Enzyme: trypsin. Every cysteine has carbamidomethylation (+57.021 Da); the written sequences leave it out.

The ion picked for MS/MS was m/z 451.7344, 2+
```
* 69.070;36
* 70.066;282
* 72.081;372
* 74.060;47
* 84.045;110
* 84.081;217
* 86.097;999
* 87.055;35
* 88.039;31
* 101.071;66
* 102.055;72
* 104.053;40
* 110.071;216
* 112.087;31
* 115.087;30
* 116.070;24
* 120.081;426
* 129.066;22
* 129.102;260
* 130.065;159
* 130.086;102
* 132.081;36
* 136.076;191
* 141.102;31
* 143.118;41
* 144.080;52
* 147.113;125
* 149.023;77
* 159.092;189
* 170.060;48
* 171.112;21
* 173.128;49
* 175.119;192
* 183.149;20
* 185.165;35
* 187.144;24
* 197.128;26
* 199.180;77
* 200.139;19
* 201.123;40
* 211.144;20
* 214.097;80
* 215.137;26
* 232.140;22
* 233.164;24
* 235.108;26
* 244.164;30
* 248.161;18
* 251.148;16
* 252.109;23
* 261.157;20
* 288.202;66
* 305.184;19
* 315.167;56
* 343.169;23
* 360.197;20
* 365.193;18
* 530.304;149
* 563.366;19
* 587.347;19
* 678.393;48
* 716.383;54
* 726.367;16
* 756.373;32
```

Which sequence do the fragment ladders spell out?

With m/z 451.7344 and charge 2+, the precursor has a neutral mass of 901.454 Da.

y fragments, read from the C-terminus, starting with one water and one proton (19.018):
y1 175.119: +156.101 = R
y2 232.140: +57.021 = G
y3 360.197: +128.057 = Q
y5 530.304: +170.107 = possibly A + V, or G + L/I (order not shown)
y6 716.383: +186.079 = W
MH+ - last y ion: 186.08 = W

Reading, N- to C-terminus: WW(170.107 Da)QGR (unresolved stretches are given as masses).

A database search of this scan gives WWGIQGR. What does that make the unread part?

170.107 = GI (calculated 170.106)
Whole peptide: calculated 901.456 Da, measured 901.454.

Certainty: 98%
What each peak is:
84.045 → Imm-Q-NH3
86.097 → Imm-L/I
101.071 → Imm-Q
112.087 → Imm-R-NH3
159.092 → Imm-W
175.119 → y1
232.140 → y2
343.169 → y3-NH3
360.197 → y3
530.304 → y5
716.383 → y6